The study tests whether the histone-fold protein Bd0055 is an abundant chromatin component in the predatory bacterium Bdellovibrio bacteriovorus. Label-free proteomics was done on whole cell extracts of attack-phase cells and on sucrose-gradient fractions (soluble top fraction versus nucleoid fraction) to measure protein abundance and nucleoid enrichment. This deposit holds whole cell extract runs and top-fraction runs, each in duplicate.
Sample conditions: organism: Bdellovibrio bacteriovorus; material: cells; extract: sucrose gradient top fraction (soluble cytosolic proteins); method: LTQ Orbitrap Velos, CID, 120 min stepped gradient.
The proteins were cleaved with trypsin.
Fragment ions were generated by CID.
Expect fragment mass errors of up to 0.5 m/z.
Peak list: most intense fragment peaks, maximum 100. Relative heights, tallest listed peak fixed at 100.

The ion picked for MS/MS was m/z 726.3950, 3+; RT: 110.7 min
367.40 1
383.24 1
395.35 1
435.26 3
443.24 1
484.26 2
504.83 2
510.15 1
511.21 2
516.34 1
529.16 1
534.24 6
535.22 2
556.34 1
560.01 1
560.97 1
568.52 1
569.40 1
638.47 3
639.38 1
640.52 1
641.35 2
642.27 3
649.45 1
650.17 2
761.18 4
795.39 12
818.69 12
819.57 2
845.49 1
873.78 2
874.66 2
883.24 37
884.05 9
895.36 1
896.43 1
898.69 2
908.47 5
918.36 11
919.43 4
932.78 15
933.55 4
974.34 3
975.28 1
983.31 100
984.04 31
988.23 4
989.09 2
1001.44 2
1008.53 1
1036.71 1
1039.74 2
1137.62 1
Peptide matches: {"VITVEDAAELQLQQEHVVR": "99%"}
PTMs: none; Monoisotopic mass: 2176.1488 Da; Intensity explained: 52%; Bonds covered: 4 of 18; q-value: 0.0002; Precursor neutral mass: 2176.163 Da
Marked peaks: 818.69 [y14^2+] | 883.24 [y15^2+] | 932.78 [y16^2+] | 983.31 [y17^2+]